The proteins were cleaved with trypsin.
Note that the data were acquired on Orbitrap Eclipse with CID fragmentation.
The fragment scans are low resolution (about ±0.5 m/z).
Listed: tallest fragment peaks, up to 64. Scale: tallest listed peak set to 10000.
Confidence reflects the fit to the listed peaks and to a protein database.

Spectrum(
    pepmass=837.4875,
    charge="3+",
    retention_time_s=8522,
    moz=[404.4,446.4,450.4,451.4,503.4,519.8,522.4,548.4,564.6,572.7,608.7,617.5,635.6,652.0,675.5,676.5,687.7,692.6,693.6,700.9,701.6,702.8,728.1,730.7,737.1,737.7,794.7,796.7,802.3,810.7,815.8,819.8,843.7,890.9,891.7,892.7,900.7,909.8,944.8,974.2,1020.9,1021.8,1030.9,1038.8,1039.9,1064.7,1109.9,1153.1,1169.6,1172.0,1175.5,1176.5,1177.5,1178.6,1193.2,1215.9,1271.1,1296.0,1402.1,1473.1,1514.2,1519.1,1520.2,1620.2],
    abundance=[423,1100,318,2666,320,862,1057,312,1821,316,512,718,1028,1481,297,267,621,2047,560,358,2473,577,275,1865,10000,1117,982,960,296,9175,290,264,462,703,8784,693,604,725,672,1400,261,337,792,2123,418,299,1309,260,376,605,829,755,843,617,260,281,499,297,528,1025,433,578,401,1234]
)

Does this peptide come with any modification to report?
Yes, it is modified: a TMTpro tag on the N-terminus and a TMTpro tag on K17.

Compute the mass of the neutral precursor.
2509.441 Da; that is (m/z − 1.00728) times 3.

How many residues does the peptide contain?
It has 17 residues.

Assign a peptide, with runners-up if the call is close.
(tmtpro)-VDRENILASVAFPTEIK(tmtpro) - 0.99

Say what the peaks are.
451.4: y1 | 564.6: y2 | 794.7: y4 | 891.7: y5 | 446.4: y5++ | 1038.8: y6 | 1109.9: y7 | 1296.0: y9 | 404.4: b1 | 1215.9: b8 | 608.7: b8++ | 652.0: b9++ | 1402.1: b10 | 701.6: b10++ | 1473.1: b11 | 737.1: b11++ | 1620.2: b12 | 810.7: b12++ | 974.2: b15++ | 1030.9: b16++ | 692.6: b10-H2O++ | 728.1: b11-H2O++ | 892.7: y5 M+1 | 1039.9: y6 M+1

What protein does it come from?
UPF0415 protein C7orf25 (C7orf25, Q9BPX7), residues 225 to 241.

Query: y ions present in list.
y1, y2, y4, y5, y6, y7 and y9.